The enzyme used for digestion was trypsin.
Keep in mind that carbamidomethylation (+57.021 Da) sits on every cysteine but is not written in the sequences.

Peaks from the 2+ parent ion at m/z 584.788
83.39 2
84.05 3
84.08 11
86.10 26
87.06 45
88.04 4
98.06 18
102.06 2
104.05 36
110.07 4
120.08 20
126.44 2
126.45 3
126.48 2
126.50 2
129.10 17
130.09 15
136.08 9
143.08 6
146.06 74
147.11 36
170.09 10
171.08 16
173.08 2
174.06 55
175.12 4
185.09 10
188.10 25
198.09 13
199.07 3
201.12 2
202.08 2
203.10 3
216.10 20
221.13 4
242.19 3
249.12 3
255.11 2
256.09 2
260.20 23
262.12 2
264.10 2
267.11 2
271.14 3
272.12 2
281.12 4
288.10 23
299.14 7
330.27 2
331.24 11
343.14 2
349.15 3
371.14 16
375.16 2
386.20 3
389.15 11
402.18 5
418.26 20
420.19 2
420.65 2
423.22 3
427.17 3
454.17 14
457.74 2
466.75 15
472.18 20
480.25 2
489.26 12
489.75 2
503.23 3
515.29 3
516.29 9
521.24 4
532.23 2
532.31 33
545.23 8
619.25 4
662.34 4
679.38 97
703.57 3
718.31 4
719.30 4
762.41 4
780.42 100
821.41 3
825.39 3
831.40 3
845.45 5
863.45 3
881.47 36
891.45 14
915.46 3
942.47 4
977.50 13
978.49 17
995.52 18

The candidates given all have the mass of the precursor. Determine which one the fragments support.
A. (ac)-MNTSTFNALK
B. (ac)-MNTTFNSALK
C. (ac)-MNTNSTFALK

(ac)-MNTTFNSALK, labeled B. Matched fragment ions of the b and y series: 9 for A, 12 for B and 9 for C.

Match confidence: secure
Matched peaks: 780.42 y7+ | 679.38 y6+ | 146.06 a1+ | 174.06 b1+ | 87.06 imm. N | 104.05 imm. M | 147.11 y1+ | 881.47 y8+ | 532.31 y5+ | 86.10 imm. L/I | 188.10 internal-NT-CO | 260.20 y2+ | 288.10 b2+ | 418.26 y4+ | 472.18 b4-H2O+ | 216.10 internal-NT | 120.08 imm. F | 995.52 y9+ | 978.49 y9-NH3+ | 129.10 y1-H2O+ | 371.14 b3-H2O+ | 130.09 y1-NH3+ | 198.09 internal-NT-H2O | 977.50 y9-H2O+ | 489.26 y9-H2O++ | 331.24 y3+ | 389.15 b3+ | 84.08 imm. K-NH3 | 185.09 internal-TT-H2O | 762.41 y7-H2O+ | 221.13 internal-TF-CO | 619.25 b5-H2O+ | 242.19 y2-H2O+ | 386.20 internal-NSAL | 863.45 y8-H2O+ | 515.29 y5-NH3+ | 349.15 internal-FNS | 203.10 internal-TT | 249.12 internal-TF | 489.75 y9-NH3++ | 202.08 internal-NS | 262.12 internal-FN